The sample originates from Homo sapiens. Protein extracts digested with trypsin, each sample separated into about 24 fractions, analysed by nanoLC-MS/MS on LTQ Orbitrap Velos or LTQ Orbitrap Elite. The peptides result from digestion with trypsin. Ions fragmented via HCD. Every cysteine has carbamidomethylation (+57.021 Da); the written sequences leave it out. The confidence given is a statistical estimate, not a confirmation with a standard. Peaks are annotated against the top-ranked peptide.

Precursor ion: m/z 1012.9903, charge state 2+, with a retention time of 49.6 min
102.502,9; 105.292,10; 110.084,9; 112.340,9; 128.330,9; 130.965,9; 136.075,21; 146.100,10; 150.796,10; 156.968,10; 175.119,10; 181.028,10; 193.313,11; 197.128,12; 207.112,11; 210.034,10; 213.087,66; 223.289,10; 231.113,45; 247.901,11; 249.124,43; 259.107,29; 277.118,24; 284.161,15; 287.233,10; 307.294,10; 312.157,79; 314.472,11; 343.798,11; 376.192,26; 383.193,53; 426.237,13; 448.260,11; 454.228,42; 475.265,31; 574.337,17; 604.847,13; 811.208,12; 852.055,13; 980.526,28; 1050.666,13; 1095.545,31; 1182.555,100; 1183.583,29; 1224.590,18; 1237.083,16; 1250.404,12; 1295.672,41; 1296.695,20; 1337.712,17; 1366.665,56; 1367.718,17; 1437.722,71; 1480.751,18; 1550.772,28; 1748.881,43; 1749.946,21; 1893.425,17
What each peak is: {"y1 +R": 175.12, "y3 +SN": 376.19, "y4 +V": 475.27, "y5 +V": 574.34, "y10": 1182.56, "y12 +AL": 1366.67, "y13 +A": 1437.72, "y16 +PDV": 1748.88, "b2 +[Acetyl]-AY": 277.12, "b2-H2O": 259.11, "a2": 249.12, "int(PDV)": 312.16, "int(PDVA)": 383.19, "int(PDVAA)": 454.23, "Imm-Y": 136.08}
Hits:
* [Acetyl]-AYPDVAALSDGYWVVSNR 90%
Modifications: acetylation on the N-terminus
Source protein: Tripeptidyl-peptidase 1 (TPP1, O14773)
Position in protein: 448-465
Taxon: Homo sapiens
Order not fixed by the main ion series: A1-Y2, P3-V5, A7-L8, S9-W13, S16-N17